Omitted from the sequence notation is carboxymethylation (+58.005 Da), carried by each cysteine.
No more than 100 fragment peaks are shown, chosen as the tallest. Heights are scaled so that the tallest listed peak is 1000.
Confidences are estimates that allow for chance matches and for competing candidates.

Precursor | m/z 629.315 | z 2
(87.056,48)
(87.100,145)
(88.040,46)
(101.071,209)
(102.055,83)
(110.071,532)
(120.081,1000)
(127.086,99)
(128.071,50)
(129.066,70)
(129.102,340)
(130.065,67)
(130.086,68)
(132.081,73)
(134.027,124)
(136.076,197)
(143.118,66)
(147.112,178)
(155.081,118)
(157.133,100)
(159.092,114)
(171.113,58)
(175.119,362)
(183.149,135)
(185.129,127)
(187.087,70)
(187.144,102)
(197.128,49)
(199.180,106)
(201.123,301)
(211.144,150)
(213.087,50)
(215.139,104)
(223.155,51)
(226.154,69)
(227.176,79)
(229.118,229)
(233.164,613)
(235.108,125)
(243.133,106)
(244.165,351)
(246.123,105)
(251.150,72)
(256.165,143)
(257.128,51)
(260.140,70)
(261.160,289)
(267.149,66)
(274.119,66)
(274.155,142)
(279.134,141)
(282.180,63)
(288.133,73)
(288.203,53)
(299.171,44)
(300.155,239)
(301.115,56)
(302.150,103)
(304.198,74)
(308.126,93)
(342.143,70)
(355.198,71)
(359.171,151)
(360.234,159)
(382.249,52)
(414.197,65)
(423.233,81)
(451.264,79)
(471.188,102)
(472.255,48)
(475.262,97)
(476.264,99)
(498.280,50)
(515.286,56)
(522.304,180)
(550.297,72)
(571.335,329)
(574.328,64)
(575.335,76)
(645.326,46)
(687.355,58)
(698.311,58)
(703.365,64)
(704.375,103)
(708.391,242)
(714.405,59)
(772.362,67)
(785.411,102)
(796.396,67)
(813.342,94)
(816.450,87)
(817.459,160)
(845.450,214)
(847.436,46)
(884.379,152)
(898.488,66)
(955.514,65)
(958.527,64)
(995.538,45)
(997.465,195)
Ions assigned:
  147.112 y1 +K
  308.126 y2 +C
  471.188 y3 +Y
  698.311 y5 +NL
  813.342 y6 +D
  884.379 y7 +A
  997.465 y8 +L
  261.160 b2 +FL
  129.102 y1-H2O
  130.086 y1-NH3
  233.164 a2
  300.155 int. LAD
  301.115 int. ADN
  414.197 int. LADN
  87.056 immonium N
  88.040 immonium D
  120.081 immonium F
  136.076 immonium Y
Sequence: FLLADNLYCK
P(correct): 99%
Lower-ranked matches: none close
PTMs: only the fixed ones | Monoisotopic mass: 1256.6111 Da | Bond coverage: 7 of 9 | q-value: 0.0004 | Order taken from the database: F1-L2, N6-L7

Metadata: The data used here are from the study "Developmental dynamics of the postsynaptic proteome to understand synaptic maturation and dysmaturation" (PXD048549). Species in the dataset: Callithrix jacchus and Mus musculus. Sample conditions: health: normal; time: adult; extract: postsynaptic density fraction. Enzyme used for proteolysis: trypsin. Recorded with HCD fragmentation (instrument: Q Exactive HF-X).